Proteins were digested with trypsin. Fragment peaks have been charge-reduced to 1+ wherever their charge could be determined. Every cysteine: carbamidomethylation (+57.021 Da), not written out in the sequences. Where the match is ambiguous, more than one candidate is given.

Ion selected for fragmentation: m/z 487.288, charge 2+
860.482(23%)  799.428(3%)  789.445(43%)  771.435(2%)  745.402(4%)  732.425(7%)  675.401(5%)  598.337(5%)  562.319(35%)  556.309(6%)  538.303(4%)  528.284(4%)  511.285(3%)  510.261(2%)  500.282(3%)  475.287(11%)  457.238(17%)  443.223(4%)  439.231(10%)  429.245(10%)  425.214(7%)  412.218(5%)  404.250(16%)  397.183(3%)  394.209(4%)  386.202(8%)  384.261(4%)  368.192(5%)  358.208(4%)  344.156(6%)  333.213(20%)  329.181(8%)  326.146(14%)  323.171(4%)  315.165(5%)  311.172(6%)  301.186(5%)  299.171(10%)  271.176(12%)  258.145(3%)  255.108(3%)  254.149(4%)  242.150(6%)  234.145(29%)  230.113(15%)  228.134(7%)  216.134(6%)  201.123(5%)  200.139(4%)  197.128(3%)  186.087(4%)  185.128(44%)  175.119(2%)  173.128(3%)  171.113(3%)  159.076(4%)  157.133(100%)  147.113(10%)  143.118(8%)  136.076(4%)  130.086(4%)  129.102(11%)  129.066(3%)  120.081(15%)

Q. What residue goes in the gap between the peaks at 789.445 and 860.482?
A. Difference 71.037, in line with alanine (A) (residue mass 71.037).

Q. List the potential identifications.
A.
1. LAGGISAAVSK: 99%

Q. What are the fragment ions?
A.
mz,ion
129.07,AG internal
129.10,y1-H2O
130.09,y1-NH3
143.12,GI-CO internal
147.11,y1
157.13,a2
159.08,SA internal
171.11,GI internal
173.13,IS-CO internal
185.13,b2
186.09,AGG internal
201.12,IS internal
216.13,y2-H2O
228.13,GGI internal
230.11,SAA internal
234.15,y2
242.15,b3
258.15,GIS internal
271.18,a4
299.17,b4
315.17,GGIS internal
329.18,GISA internal
333.21,y3
404.25,y4
475.29,y5
562.32,y6
675.40,y7
732.43,y8
771.44,y9-H2O
789.45,y9
860.48,y10

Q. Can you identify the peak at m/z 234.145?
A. Peak at m/z 234.145, assigned y2: the last 2 residues (SK), charge 1+.

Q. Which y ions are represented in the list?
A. y1, y2, y3, y4, y5, y6, y7, y8, y9 and y10.